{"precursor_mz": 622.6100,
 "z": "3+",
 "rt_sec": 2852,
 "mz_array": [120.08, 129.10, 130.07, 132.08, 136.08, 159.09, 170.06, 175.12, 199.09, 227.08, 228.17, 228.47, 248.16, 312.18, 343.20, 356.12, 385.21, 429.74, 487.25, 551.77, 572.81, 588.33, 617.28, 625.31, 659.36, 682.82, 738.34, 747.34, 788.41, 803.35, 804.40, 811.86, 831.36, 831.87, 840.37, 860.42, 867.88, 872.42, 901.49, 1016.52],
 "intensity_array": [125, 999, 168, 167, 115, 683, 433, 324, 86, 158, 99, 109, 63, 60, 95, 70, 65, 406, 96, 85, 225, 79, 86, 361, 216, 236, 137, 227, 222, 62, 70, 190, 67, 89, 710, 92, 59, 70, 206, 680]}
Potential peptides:
  WGEEDFEDNRHLYR 0.99
Modified residues: none
Monoisotopic mass: 1864.8129 Da
Mass error: -2.5 ppm
Bond coverage: 10 of 13
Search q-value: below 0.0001
Peak annotations: 120.08 [F immonium], 136.08 [Y immonium], 159.09 [W immonium], 175.12 [y1], 429.74 [y6(2+)], 487.25 [y7(2+)], 551.77 [y8(2+)], 588.33 [y4], 625.31 [y9(2+)], 682.82 [y10(2+)], 738.34 [y11-H2O(2+)], 747.34 [y11(2+)], 803.35 [y12-NH3(2+)], 811.86 [y12(2+)], 831.36 [y13-H2O(2+)], 831.87 [y13-NH3(2+)], 840.37 [y13(2+)]

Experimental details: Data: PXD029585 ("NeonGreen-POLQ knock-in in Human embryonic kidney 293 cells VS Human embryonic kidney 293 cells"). The sample was taken from Homo sapiens. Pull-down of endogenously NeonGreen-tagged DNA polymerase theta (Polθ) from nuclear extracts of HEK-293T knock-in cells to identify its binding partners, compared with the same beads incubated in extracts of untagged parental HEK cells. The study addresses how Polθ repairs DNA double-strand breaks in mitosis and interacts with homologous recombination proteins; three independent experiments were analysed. Sample conditions: strain: HEK-293T; material: nuclear extract; extract: mNeonGreen-Trap immunoprecipitation. Protease used: trypsin. Spectra were acquired by HCD fragmentation; the instrument was Orbitrap Exploris 480.